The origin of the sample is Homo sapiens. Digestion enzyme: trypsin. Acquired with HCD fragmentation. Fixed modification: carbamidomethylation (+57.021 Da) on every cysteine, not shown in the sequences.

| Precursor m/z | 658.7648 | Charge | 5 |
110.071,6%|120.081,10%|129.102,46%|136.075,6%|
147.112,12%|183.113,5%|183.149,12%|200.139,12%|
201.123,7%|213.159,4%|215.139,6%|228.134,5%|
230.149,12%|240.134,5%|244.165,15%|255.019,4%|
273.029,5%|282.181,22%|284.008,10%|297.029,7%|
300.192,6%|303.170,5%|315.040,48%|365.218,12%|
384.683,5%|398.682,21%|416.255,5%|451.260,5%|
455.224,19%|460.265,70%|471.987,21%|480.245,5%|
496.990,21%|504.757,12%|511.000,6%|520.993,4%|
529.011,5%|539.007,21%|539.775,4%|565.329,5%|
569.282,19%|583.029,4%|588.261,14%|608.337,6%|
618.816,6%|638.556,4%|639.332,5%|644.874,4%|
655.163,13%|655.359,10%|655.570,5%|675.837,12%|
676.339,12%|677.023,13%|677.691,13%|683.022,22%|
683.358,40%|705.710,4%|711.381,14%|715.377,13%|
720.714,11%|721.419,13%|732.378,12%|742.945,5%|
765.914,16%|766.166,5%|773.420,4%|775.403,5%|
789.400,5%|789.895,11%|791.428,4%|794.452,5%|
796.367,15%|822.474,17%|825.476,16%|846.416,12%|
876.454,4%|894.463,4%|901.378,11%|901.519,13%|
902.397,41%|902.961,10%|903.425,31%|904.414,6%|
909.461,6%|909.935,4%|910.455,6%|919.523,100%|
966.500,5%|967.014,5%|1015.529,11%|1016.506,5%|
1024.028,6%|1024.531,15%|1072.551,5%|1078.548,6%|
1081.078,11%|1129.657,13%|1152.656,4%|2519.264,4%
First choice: TKENDAHLVEVNLNNIKNIPIPTLKDFAK with an M+1 precursor
Conf.: 0.90
Runners-up: none
Mods: none
Monoisotopic mass: 3287.7878 Da
Bonds covered: 22 of 28
Species: Homo sapiens
Measured neutral mass: 3288.788 Da (M+1 peak)
Residues the ladder does not order: T1-K2, E3-D5, A6-H7, P20-I21, F27-A28
Annotated peaks: y8 at 919.523, y8²⁺ at 460.265, y1-H2O at 129.102, b18³⁺ iso1 at 683.358, b18³⁺ at 683.022, b7²⁺ at 398.682, b8²⁺ at 455.224, b10²⁺ at 569.282, y7 at 822.474, b18²⁺ iso1 at 1024.531, b7 at 796.367, b5 at 588.261, y6 at 721.419, y8-H2O at 901.519, y10 at 1129.657, prec-NH3⁵⁺ at 655.163, y2-H2O at 200.139, y1 at 147.112, b12²⁺ iso1 at 676.339, b9²⁺ at 504.757, b15²⁺ at 846.416, b12²⁺ at 675.837, b13²⁺ at 732.378, b2 at 230.149, y3 at 365.218, b19³⁺ at 720.714, b14²⁺ iso1 at 789.895, b18-NH3²⁺ at 1015.529, b16²⁺ at 902.961, immonium F at 120.081, prec-NH3⁵⁺ iso1 at 655.359, y2-NH3 at 201.123, b18²⁺ at 1024.028, y5 at 608.337, immonium H at 110.071, b11²⁺ at 618.816, internal TL at 215.139, y13²⁺ at 742.945, y8-H2O²⁺ at 451.260, b14²⁺ at 789.400, y3²⁺ at 183.113, y10²⁺ at 565.329, y4 at 480.245, b17²⁺ at 967.014, internal NL at 228.134, internal LV at 213.159